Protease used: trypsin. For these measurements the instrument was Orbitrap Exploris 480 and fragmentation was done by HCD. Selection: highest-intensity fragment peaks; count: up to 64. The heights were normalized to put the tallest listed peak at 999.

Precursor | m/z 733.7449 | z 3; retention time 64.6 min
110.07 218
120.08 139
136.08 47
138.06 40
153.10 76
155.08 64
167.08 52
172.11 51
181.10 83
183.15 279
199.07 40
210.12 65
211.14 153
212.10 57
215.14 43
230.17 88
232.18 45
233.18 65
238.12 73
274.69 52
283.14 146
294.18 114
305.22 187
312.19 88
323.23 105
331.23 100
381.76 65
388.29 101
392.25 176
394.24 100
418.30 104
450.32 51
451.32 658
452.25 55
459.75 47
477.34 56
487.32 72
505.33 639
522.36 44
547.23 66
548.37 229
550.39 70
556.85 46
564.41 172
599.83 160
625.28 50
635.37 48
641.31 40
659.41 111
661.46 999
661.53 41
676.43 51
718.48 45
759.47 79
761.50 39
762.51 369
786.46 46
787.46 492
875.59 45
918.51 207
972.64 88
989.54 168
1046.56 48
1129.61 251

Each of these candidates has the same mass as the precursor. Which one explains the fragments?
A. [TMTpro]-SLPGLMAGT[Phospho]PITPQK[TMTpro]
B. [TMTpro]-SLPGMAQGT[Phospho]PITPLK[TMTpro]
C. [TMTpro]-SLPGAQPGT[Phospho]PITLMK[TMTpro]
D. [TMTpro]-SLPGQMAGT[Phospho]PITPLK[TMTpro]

Select D ([TMTpro]-SLPGQMAGT[Phospho]PITPLK[TMTpro]). b and y ions matched to peaks: 5 for A, 13 for B, 4 for C and 15 for D.

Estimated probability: 99%
Peaks accounted for: 155.08 is internal PG, 183.15 is internal LP-CO, 211.14 is internal LP, 215.14 is internal IT, 283.14 is internal PGQ, 294.18 is internal PIT-H2O, 305.22 is whole tag, 312.19 is internal PIT, 331.23 is y(3)++, 381.76 is y(4)++, 392.25 is b(1), 451.32 is y(1), 477.34 is a(2), 487.32 is b(2)-H2O, 505.33 is b(2), 556.85 is y(8)-H3PO4++, 564.41 is y(2), 659.41 is b(4), 661.46 is y(3), 759.47 is a(5), 762.51 is y(4), 787.46 is b(5), 875.59 is y(5), 918.51 is b(6), 972.64 is y(6), 989.54 is b(7), 1046.56 is b(8), 1129.61 is b(9)-H3PO4